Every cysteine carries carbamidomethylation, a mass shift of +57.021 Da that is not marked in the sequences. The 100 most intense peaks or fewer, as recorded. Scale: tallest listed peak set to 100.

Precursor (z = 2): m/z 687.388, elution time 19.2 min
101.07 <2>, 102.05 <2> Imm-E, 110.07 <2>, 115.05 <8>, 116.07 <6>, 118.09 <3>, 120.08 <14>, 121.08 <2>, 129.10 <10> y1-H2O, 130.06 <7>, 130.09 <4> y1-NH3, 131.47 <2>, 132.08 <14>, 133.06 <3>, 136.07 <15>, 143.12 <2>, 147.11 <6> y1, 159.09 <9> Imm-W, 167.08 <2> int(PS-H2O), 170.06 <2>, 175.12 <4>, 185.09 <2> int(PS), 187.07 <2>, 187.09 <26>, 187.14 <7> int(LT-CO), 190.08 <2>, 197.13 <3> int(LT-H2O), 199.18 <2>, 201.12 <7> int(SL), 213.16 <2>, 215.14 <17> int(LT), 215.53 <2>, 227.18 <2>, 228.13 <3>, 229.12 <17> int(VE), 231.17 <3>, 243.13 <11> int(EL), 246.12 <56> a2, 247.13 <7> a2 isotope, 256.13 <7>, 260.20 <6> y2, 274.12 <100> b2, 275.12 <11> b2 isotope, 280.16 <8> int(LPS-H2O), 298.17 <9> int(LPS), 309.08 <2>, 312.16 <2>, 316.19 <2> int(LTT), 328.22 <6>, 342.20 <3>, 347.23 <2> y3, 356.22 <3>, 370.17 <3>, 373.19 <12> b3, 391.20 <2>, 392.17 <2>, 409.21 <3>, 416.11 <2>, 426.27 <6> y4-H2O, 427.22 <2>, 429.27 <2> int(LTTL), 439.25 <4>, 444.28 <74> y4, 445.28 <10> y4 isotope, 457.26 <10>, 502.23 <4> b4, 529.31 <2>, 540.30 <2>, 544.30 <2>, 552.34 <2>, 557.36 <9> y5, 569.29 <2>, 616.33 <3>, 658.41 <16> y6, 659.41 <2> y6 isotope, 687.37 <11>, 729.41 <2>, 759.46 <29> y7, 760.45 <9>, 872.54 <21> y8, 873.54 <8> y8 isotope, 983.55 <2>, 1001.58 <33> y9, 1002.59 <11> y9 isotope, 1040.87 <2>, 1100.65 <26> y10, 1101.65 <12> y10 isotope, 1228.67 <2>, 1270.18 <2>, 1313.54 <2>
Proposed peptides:
  SWVELTTLPSLK (99%)
Modifications: none; Calculated mass: 1372.7602 Da; Explained intensity: 72%; Bond coverage: 10 of 11; Protein: NDRG-like protein (DDB_G0270324, Q55BX3); Protein positions: 177-188; Taxon: Dictyostelium discoideum; Residues the ladder does not order: S1-W2

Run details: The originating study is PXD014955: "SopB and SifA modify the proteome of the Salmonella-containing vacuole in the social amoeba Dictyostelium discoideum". Species listed for the study: Dictyostelium discoideum and Salmonella enterica subsp. enterica serovar Typhimurium str. 14028S. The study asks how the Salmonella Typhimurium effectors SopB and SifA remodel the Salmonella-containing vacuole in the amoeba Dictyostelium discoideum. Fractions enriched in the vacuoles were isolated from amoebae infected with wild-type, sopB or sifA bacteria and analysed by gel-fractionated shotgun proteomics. Conditions of this sample: fraction: gel slice 7. Digestion of the proteins employed trypsin. Instrument = Q Exactive; fragmentation = HCD.